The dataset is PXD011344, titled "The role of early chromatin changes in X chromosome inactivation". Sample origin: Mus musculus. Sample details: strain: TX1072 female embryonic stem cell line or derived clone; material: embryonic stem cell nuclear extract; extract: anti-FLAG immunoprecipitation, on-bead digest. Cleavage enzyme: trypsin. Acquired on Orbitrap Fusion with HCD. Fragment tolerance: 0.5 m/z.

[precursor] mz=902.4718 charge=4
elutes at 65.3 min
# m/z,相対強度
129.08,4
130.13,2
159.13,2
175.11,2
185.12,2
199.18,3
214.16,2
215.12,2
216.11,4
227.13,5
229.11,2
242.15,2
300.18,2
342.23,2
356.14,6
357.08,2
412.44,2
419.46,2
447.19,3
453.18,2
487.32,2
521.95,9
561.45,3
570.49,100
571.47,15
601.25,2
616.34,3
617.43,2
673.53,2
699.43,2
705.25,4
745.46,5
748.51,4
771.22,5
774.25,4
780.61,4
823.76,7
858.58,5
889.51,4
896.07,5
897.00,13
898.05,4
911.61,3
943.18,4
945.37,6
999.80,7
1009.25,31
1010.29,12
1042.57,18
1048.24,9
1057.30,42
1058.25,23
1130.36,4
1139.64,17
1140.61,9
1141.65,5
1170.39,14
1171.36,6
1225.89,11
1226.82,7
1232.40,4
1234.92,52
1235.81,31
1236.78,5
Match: ELSKPEKVSIPERYVELDPEEPPSLEELQAR (98%)
PTMs: none | Theoretical neutral mass: 3605.8465 Da | Precursor error: +3.2 ppm | Intensity explained: 57% | Cleavages seen: 12 of 30 | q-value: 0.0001 | Neutral mass: 3605.858 Da | Residues the ladder does not order: E1-V8, S9-E16, P19-E20, L28-R31
Interpreted peaks: y(4)+ at 487.32, y(5)+ at 616.34, y(6)+ at 745.46, y(7)+ at 858.58, y(8)+ at 945.37, y(9)+ at 1042.57, y(9)++ at 521.95, y(10)+ at 1139.64, y(10)++ at 570.49, b(8)+ at 911.61, b(16)++ at 943.18, b(17)++ at 999.80, b(18)++ at 1057.30, b(20)++ at 1170.39, b(21)++ at 1234.92, y(3)-H2O+ at 356.14, b(18)-H2O++ at 1048.24, b(21)-H2O++ at 1225.89, y(3)-H2O+ 13C at 357.08, y(10)+ 13C at 1140.61